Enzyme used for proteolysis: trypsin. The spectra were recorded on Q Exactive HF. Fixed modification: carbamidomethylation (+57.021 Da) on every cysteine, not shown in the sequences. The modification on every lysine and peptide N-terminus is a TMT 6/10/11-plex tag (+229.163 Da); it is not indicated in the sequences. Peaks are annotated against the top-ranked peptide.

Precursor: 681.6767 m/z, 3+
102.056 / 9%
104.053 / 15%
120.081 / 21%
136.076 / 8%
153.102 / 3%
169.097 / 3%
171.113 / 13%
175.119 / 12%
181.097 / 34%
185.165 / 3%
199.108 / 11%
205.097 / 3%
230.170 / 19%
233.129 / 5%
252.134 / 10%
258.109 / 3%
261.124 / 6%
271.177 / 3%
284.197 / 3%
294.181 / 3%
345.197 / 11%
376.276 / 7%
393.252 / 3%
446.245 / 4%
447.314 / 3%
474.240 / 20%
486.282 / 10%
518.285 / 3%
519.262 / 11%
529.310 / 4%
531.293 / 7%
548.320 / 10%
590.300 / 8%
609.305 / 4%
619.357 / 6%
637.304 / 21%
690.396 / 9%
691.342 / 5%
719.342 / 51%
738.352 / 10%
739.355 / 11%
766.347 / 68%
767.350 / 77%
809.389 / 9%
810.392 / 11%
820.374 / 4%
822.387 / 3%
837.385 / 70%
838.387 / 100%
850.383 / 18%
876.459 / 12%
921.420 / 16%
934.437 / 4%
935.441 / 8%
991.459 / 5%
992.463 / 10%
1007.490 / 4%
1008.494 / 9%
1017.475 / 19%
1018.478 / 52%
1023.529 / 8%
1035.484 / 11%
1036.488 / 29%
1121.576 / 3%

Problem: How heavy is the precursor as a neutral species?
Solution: By the relation M = (m/z − 1.00728) × 3, M is 2042.008 Da.

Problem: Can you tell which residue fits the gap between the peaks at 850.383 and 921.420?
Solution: The two peaks differ by 71.037; this matches alanine (A), residue mass 71.037.

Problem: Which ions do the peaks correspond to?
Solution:
175.119 → y1 +R
548.320 → y4 +PYL
619.357 → y5 +A
690.396 → y6 +A
876.459 → y8 +GE
1023.529 → y9 +F
519.262 → b3 +SSD
590.300 → b4 +A
719.342 → b5 +E
850.383 → b6 +M
921.420 → b7 +A
271.177 → y2-NH3
531.293 → y4-NH3
822.387 → a6
258.109 → GEA internal
102.056 → imm E
104.053 → imm M
120.081 → imm F
136.076 → imm Y
230.170 → intact tag

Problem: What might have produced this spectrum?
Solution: SSDAEMAVFGEAAPYLR
Assignment confidence: 0.99
Other possibilities: none in contention